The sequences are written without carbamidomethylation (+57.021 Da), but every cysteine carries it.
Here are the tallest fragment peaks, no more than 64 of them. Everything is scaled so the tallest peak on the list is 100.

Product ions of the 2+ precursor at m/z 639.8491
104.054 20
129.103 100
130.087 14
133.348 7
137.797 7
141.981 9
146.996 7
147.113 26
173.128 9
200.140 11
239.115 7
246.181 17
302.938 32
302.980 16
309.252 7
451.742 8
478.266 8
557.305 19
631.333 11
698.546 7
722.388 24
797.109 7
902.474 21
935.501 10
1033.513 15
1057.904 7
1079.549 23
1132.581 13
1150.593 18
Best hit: KAM(ox)AM(ox)KKDPVK - 0.85; else KAM(ox)AM(ox)KKPDVK - 0.05
The peaks leave doubt about the order of one residue pair.
Mods: oxidation on M3 and oxidation on M5; Formula: C54H99N15O16S2; Matched intensity: 56%; Bonds covered: 4 of 10; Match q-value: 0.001; Observed mass: 1277.684 Da
Peak identities, assuming the first: 129.10: y1-H2O, 147.11: y1, 1079.55: y9, 104.05: immonium M, 1150.59: y10, 246.18: y2, 1033.51: b9, 130.09: y1-NH3, 1132.58: b10, 631.33: precursor-NH3^2, 200.14: b2

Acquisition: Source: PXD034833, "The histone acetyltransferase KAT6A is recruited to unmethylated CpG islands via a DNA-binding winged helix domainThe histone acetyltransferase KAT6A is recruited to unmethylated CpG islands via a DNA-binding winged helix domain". The specimen is from Homo sapiens. Sample details: strain: HEK293; material: cells; extract: FLAG immunoprecipitation. Digestion protease: trypsin. Instrument and fragmentation method: Q Exactive HF, HCD.